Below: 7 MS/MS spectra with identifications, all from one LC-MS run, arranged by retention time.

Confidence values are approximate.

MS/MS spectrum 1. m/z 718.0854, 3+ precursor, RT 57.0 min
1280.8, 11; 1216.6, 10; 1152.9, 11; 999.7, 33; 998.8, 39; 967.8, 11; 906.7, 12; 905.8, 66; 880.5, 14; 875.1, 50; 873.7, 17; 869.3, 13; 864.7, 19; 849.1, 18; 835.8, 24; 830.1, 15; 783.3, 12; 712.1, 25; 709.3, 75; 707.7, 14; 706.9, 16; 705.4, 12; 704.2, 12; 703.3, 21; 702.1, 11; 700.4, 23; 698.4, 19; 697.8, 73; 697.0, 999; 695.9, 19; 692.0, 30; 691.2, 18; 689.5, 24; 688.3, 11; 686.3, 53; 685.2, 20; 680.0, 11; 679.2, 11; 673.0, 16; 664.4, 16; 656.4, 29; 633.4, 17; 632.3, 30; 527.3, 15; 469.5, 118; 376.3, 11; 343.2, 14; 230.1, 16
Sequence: [TMT6plex]-ILATM[Oxidation]NPGGDFGK[TMT6plex]K[TMT6plex]
Probability: 90%
Molecular formula: C88[13C]12H165N20[15N]3O26S; Organism: Homo sapiens; Order not fixed by the main ion series: L2-M5, P7-D10, F11-K14
Identified fragments: 469.5 y4 2+; 632.3 y8 2+; 689.5 y9 2+; 905.8 y13 2+; 712.1 parent-H2O 3+

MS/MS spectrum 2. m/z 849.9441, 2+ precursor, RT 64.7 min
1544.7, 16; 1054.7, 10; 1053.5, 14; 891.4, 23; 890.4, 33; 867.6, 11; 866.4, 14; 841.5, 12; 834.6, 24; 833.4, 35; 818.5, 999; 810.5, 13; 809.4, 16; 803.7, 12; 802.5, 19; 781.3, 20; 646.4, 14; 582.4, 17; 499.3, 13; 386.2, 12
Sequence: [TMT6plex]-GVLM[Oxidation]YGPPGC[Methylthio]GK[TMT6plex]
Probability: 90%
Molecular formula: C69[13C]8H125N15[15N]2O19S3; Organism: Homo sapiens; Order not fixed by the main ion series: G1-V2, M4-Y5, P7-K12
Identified fragments: 833.4 y6; 890.4 y7; 386.2 b2; 499.3 b3; 809.4 b5; 866.4 b6; 781.3 a5; 834.6 y6 isotope; 891.4 y7 isotope

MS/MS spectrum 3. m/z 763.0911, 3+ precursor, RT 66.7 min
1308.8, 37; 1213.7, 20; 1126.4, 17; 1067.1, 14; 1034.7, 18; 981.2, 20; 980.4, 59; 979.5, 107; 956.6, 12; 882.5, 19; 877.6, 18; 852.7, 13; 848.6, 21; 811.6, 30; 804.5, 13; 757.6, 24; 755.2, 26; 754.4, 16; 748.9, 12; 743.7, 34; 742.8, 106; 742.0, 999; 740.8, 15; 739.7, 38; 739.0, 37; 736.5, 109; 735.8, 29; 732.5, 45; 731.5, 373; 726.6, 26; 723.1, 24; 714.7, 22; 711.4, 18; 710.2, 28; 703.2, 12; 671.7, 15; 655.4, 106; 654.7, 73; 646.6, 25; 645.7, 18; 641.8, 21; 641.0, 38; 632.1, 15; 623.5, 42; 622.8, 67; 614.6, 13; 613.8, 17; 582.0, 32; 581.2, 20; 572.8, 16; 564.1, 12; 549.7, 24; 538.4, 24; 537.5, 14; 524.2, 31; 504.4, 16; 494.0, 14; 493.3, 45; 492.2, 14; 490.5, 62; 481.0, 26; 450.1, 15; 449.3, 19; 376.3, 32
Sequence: [TMT6plex]-M[Oxidation]K[TMT6plex]LNISFPATGC[Methylthio]QK[TMT6plex]
Probability: 99%
Molecular formula: C92[13C]12H174N21[15N]3O26S3; Organism: Homo sapiens; Order not fixed by the main ion series: M1-F7, P8-A9, G11-Q13
Identified fragments: 376.3 y1; 710.2 y4; 811.6 y5; 979.5 y7; 490.5 y7 2+; 1308.8 b7; 739.0 b9 2+; 980.4 y7 isotope

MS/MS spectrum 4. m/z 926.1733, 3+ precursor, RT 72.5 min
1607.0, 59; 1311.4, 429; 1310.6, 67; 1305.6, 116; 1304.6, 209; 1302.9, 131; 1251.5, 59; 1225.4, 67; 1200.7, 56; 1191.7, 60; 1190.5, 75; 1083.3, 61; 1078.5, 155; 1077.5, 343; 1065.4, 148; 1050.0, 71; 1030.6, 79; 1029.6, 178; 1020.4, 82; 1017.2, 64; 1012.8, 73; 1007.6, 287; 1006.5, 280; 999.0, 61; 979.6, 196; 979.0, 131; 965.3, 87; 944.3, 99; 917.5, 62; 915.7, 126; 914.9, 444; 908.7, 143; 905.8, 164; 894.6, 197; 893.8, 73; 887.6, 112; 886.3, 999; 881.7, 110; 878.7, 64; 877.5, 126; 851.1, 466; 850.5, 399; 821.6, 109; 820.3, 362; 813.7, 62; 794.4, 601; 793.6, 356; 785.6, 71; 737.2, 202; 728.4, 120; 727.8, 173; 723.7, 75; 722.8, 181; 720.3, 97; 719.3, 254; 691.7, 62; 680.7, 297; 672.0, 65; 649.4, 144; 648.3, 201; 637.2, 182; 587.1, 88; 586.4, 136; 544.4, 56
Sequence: [TMT6plex]-VNEK[TMT6plex]IETSINLAWTAGSNNTR
Probability: 99%
Molecular formula: C114[13C]8H200N32[15N]2O39; Organism: Homo sapiens; Order not fixed by the main ion series: V1-E6, G16-R21
Identified fragments: 648.3 y6; 719.3 y7; 820.3 y8; 1006.5 y9; 1077.5 y10; 1190.5 y11; 1304.6 y12; 586.4 b6 2+; 637.2 b7 2+; 680.7 b8 2+; 737.2 b9 2+; 850.5 b11 2+; 886.3 b12 2+; 979.0 b13 2+; 1029.6 b14 2+; 1065.4 b15 2+; 544.4 a3; 794.4 b10 2+ or y15-H2O 2+; 877.5 b12-NH3 2+ or b12-H2O 2+; 720.3 y7 isotope; 1078.5 y10 isotope; 1305.6 y12 isotope

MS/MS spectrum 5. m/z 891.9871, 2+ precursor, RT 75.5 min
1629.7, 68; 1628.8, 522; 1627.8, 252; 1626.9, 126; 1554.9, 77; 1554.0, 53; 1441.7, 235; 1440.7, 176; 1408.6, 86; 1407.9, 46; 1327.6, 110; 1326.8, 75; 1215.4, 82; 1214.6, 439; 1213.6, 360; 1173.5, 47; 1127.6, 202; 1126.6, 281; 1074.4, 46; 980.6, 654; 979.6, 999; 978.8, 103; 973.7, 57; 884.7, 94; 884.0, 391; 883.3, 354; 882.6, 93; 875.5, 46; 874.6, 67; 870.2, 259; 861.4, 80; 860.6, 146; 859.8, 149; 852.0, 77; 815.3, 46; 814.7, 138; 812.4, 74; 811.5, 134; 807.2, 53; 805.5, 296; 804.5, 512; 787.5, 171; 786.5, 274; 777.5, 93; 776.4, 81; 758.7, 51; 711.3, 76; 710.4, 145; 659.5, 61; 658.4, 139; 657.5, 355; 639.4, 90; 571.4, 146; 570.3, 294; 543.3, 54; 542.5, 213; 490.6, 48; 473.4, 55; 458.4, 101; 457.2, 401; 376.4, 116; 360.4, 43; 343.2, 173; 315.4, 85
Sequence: [TMT6plex]-LNISFPATGC[Methylthio]QK[TMT6plex]
Probability: 99%
Molecular formula: C73[13C]8H133N17[15N]2O21S2; Organism: Homo sapiens; Order not fixed by the main ion series: P6-A7, G9-Q11
Identified fragments: 376.4 y1; 710.4 y4; 811.5 y5; 979.6 y7; 1126.6 y8; 1213.6 y9; 1326.8 y10; 1440.7 y11; 343.2 b1; 457.2 b2; 570.3 b3; 657.5 b4; 804.5 b5; 639.4 b4-H2O; 786.5 b5-H2O; 315.4 a1; 542.5 a3; 883.3 parent-H2O 2+; 884.0 parent-NH3 2+; 458.4 b2 isotope; 571.4 b3 isotope; 658.4 b4 isotope; 711.3 y4 isotope; 805.5 b5 isotope; 812.4 y5 isotope; 980.6 y7 isotope; 1127.6 y8 isotope

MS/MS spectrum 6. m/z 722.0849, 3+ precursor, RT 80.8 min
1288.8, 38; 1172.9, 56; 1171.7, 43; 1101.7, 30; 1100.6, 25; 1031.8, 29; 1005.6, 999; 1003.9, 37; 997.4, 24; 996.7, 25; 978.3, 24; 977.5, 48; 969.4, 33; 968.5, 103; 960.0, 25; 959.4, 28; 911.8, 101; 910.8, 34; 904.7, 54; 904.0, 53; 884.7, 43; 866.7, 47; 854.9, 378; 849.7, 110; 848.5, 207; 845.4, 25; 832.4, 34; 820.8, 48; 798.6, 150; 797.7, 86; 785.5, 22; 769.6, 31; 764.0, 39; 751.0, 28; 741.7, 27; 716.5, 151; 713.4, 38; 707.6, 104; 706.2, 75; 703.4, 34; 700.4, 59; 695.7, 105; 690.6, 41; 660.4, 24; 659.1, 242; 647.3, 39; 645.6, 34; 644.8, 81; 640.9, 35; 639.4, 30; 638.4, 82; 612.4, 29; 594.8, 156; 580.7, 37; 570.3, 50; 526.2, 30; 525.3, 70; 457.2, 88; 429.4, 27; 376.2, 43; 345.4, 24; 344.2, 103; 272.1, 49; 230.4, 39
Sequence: [TMT6plex]-NILGGTVFREPIIC[Methylthio]K[TMT6plex]
Probability: 99%
Molecular formula: C92[13C]8H168N22[15N]2O24S2; Organism: Homo sapiens; Order not fixed by the main ion series: G5-T6, F8-R9, C14-K15
Identified fragments: 525.3 y2; 638.4 y3; 848.5 y5; 977.5 y6; 640.9 y8 2+; 690.6 y9 2+; 769.6 y11 2+; 797.7 y12 2+; 854.9 y13 2+; 344.2 b1; 457.2 b2; 570.3 b3; 785.5 b6; 884.7 b7; 594.8 b9 2+; 659.1 b10 2+; 707.6 b11 2+; 764.0 b12 2+; 526.2 y2 isotope; 639.4 y3 isotope; 849.7 y5 isotope; 978.3 y6 isotope

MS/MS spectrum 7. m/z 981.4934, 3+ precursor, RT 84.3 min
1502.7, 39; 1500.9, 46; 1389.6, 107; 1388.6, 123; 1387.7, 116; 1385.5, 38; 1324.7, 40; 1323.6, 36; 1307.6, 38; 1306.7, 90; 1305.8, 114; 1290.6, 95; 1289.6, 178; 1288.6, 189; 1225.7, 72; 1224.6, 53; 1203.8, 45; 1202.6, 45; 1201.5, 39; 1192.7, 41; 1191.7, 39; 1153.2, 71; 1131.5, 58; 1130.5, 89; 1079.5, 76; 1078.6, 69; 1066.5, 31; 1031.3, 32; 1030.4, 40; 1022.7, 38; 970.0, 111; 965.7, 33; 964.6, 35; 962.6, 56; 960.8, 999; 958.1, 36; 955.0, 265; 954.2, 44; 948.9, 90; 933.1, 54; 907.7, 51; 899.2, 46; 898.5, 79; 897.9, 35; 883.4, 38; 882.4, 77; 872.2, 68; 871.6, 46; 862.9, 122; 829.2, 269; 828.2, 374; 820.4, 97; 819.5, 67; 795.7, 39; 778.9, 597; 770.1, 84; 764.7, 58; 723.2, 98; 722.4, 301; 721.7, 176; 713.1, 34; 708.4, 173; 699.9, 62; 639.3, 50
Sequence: [TMT6plex]-LTTPTYGDLNHLVSATM[Oxidation]SGVTTC[Methylthio]LR
Probability: 90%
Molecular formula: C122[13C]4H209N32[15N]O41S3; Order not fixed by the main ion series: L1-D8, H11-L12, T16-M17, S18-V20, T21-R25
Identified fragments: 639.3 y5; 882.4 y8; 1130.5 y10; 1201.5 y11; 1288.6 y12; 1387.7 y13; 933.1 y17 2+; 1078.6 b8; 1191.7 b9; 1305.8 b10; 778.9 b12 2+; 828.2 b13 2+; 871.6 b14 2+; 883.4 y8 isotope; 1131.5 y10 isotope; 1289.6 y12 isotope; 1306.7 b10 isotope; 1388.6 y13 isotope

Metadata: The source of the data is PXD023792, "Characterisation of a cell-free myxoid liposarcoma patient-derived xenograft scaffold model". Sample organism: Homo sapiens. The study builds a cell-free 3D model of myxoid liposarcoma by decellularising patient-derived xenograft tumours grown in nude mice. Mass spectrometry characterised the protein composition of the scaffolds (four replicates), which were then repopulated with sarcoma cells with or without FUS::DDIT3 expression and studied by RNA sequencing. Decellularised scaffolds were homogenised, lysed in SDS/TEAB, reduced, alkylated (MMTS) and trypsin-digested by FASP, then TMT-labelled and analysed by LC-MS/MS on an Orbitrap Fusion. Conditions of this sample: material: decellularised tumour scaffold; clinical group: myxoid liposarcoma. The peptides result from digestion with trypsin. The fragmentation method was CID, and the measurements were made on Orbitrap Fusion. Fragments were measured at unit resolution, so match them within 0.5 m/z.